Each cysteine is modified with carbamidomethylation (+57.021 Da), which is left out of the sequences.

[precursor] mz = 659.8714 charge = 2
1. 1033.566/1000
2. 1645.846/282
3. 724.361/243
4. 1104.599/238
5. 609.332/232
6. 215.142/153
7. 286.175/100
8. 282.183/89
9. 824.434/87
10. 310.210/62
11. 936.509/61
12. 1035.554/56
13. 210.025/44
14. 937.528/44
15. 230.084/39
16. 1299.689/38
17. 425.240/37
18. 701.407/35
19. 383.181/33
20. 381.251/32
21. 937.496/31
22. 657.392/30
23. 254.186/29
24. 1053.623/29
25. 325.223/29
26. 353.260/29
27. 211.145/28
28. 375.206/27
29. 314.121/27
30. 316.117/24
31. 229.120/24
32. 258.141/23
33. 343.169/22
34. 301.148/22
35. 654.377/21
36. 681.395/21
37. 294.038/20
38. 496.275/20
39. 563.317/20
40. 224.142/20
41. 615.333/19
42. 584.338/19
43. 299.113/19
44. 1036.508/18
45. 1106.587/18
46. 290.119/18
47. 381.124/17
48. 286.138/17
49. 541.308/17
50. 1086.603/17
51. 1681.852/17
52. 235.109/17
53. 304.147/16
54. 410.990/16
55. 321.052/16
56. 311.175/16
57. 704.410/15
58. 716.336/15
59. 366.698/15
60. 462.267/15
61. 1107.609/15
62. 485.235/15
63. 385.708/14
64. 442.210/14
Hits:
  TLAPIVDFSLSR, 0.99
Calculated monoisotopic mass: 1317.7293 Da
Precursor mass error: -0.8 ppm
Share of listed intensity explained: 59%
Cleavages seen: 6 of 11
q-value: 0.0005
Source protein: Protein disulfide-isomerase MPD1 (MPD1, Q12404)
Protein's organism: Saccharomyces cerevisiae
Precursor neutral mass: 1317.728 Da
What each peak is: 211.145 is int. PI, 215.142 is b2, 235.109 is int. FS, 286.175 is b3, 310.210 is int. PIV, 381.251 is int. APIV, 425.240 is int. PIVD, 462.267 is y4, 609.332 is y5, 724.361 is y6, 936.509 is y8, 1033.566 is y9, 1086.603 is y10-H2O, 1104.599 is y10

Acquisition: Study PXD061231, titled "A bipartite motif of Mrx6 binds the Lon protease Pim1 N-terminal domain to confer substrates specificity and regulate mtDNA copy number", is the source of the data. Organism(s): Saccharomyces cerevisiae. The study asks how the Pet20-domain protein Mrx6, with Pet20 and Mam33, regulates mitochondrial DNA copy number in budding yeast through the Lon protease Pim1. Mitochondrial proteomes and immunoprecipitates from wild-type and mutant strains were analysed by LC-MS/MS to find proteins stabilised when the Mrx6-Pim1 interaction is lost. Conditions of this sample: material: mitochondria. Enzyme: trypsin. Measurements were performed with impact II as the instrument. Peaks come from MaxQuant's processed lists, in which most multiply charged fragments are given as 1+.